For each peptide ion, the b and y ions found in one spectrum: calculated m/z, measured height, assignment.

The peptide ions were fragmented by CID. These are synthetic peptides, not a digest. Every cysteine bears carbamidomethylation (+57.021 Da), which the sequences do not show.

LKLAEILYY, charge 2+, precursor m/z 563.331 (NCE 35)
182.081 | 30 y1,
242.186 | 10 b2,
278.179 | 2 b5(2+),
345.145 | 85 y2,
355.270 | 3 b3,
391.263 | 2 b7(2+),
426.307 | 21 b4,
458.229 | 37 y3,
472.794 | 20 b8(2+),
555.350 | 38 b5,
571.313 | 8 y4,
668.434 | 68 b6,
700.355 | 19 y5,
771.392 | 3 y6,
781.518 | 84 b7,
884.476 | 19 y7,
944.582 | 100 b8

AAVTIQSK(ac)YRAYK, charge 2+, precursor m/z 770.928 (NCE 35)
242.150 | 4 b3,
310.176 | 42 y2,
343.198 | 14 b4,
381.213 | 15 y3,
435.745 | 25 y6(2+),
456.282 | 5 b5,
502.774 | 2 b9(2+),
537.314 | 24 y4,
543.291 | 15 y8(2+),
580.825 | 4 b10(2+),
584.340 | 5 b6,
599.833 | 15 y9(2+),
616.343 | 8 b11(2+),
650.356 | 58 y10(2+),
671.372 | 62 b7,
697.875 | 8 b12(2+),
700.378 | 85 y5,
735.409 | 14 y12(2+),
841.478 | 6 b8,
870.483 | 25 y6,
957.515 | 88 y7,
1004.541 | 3 b9,
1085.574 | 100 y8,
1160.642 | 22 b10,
1198.658 | 24 y9,
1231.679 | 32 b11,
1299.706 | 21 y10,
1394.743 | 35 b12,
1398.774 | 4 y11

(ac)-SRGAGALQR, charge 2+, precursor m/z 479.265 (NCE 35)
175.119 | 33 y1,
244.153 | 2 y4(2+),
271.638 | 2 b6(2+),
286.151 | 37 b2,
303.178 | 10 y2,
308.182 | 11 y6(2+),
328.180 | 3 b7(2+),
336.693 | 1 y7(2+),
343.172 | 5 b3,
392.209 | 1 b8(2+),
414.210 | 16 b4,
416.262 | 14 y3,
471.231 | 63 b5,
487.299 | 9 y4,
542.268 | 50 b6,
544.320 | 53 y5,
615.357 | 21 y6,
655.352 | 68 b7,
672.379 | 100 y7,
783.411 | 60 b8

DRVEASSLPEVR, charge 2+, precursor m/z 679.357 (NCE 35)
272.135 | 2 b2,
274.187 | 31 y2,
500.246 | 13 b4,
613.367 | 6 y5,
621.844 | 100 y11(2+),
658.315 | 1 b6,
700.399 | 3 y6,
745.348 | 2 b7,
787.431 | 6 y7,
858.468 | 25 y8,
987.511 | 5 y9,
1084.527 | 50 b10,
1086.579 | 9 y10,
1183.595 | 6 b11

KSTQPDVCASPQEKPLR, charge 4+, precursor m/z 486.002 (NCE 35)
329.164 | 8 b6(2+),
342.529 | 3 y9(3+),
378.698 | 41 b7(2+),
395.873 | 39 y10(3+),
428.896 | 31 y11(3+),
434.256 | 9 y7(2+),
445.241 | 27 b4,
458.713 | 28 b8(2+),
477.772 | 37 y8(2+),
494.232 | 6 b9(2+),
499.589 | 67 y13(3+),
513.351 | 62 y4,
537.748 | 2 b10(2+),
593.306 | 100 y10(2+),
642.840 | 24 y11(2+),
657.320 | 22 b6,
700.354 | 2 y12(2+),
756.389 | 11 b7

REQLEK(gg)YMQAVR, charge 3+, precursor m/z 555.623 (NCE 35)
175.119 | 10 y1,
274.187 | 11 y2,
286.151 | 6 b2,
302.665 | 6 y5(2+),
328.672 | 2 b5(2+),
345.224 | 35 y3,
384.197 | 7 y6(2+),
414.210 | 23 b3,
449.741 | 34 b6(2+),
473.283 | 81 y4,
505.266 | 56 y7(2+),
527.294 | 58 b4,
531.272 | 37 b7(2+),
569.787 | 3 y8(2+),
596.793 | 21 b8(2+),
604.324 | 99 y5,
626.329 | 6 y9(2+),
656.336 | 100 b5,
660.822 | 16 b9(2+),
690.359 | 2 y10(2+),
696.340 | 11 b10(2+),
745.875 | 24 b11(2+),
754.880 | 14 y11(2+),
767.387 | 77 y6,
898.474 | 11 b6,
1009.525 | 5 y7,
1061.537 | 4 b7

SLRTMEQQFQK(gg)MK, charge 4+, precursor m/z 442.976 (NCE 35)
147.113 | 9 y1,
174.102 | 4 y3(3+),
201.123 | 17 b2,
216.788 | 4 y4(3+),
229.640 | 2 b4(2+),
260.649 | 5 y3(2+),
265.811 | 1 y5(3+),
278.153 | 21 y2,
295.160 | 7 b5(2+),
308.497 | 9 y6(3+),
324.679 | 3 y4(2+),
351.183 | 8 y7(3+),
357.224 | 53 b3,
359.681 | 27 b6(2+),
394.197 | 3 y8(3+),
398.213 | 33 y5(2+),
423.711 | 100 b7(2+),
437.878 | 3 y9(3+),
458.272 | 5 b4,
462.242 | 6 y6(2+),
471.560 | 8 y10(3+),
487.740 | 68 b8(2+),
497.917 | 13 b11(3+),
520.291 | 57 y3,
523.594 | 97 y11(3+),
526.271 | 16 y7(2+),
541.597 | 10 b12(3+),
561.274 | 39 b9(2+),
589.313 | 11 b5,
590.793 | 21 y8(2+),
625.303 | 17 b10(2+),
648.350 | 26 y4,
656.313 | 4 y9(2+),
706.837 | 2 y10(2+),
718.355 | 4 b6,
746.372 | 3 b11(2+),
795.418 | 5 y5,
841.429 | 6 y12(2+),
846.414 | 2 b7,
974.472 | 3 b8

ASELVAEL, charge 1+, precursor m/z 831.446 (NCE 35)
288.119 | 1 b3,
401.203 | 9 b4,
431.250 | 3 y4,
500.271 | 36 b5,
544.334 | 3 y5,
571.309 | 33 b6,
673.377 | 3 y6,
700.351 | 100 b7

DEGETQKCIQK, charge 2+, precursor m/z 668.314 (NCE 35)
245.077 | 3 b2,
275.171 | 4 y2,
302.098 | 3 b3,
388.255 | 4 y3,
402.723 | 1 y6(2+),
431.141 | 4 b4,
453.247 | 3 y7(2+),
517.769 | 3 y8(2+),
531.232 | 4 b9(2+),
532.189 | 3 b5,
546.279 | 54 y9(2+),
548.286 | 18 y4,
595.261 | 3 b10(2+),
610.801 | 100 y10(2+),
660.247 | 60 b6,
676.381 | 7 y5,
788.342 | 6 b7,
804.440 | 7 y6,
905.487 | 18 y7,
948.373 | 8 b8,
1061.457 | 15 b9,
1091.551 | 3 y9,
1189.515 | 14 b10

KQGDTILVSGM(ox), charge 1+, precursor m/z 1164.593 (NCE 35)
409.175 | 3 y4,
429.209 | 4 b4,
522.259 | 4 y5,
530.257 | 2 b5,
635.343 | 1 y6,
643.341 | 20 b6,
736.391 | 6 y7,
756.425 | 29 b7,
855.493 | 100 b8,
908.439 | 3 y9,
942.525 | 35 b9,
999.547 | 22 b10,
1036.498 | 7 y10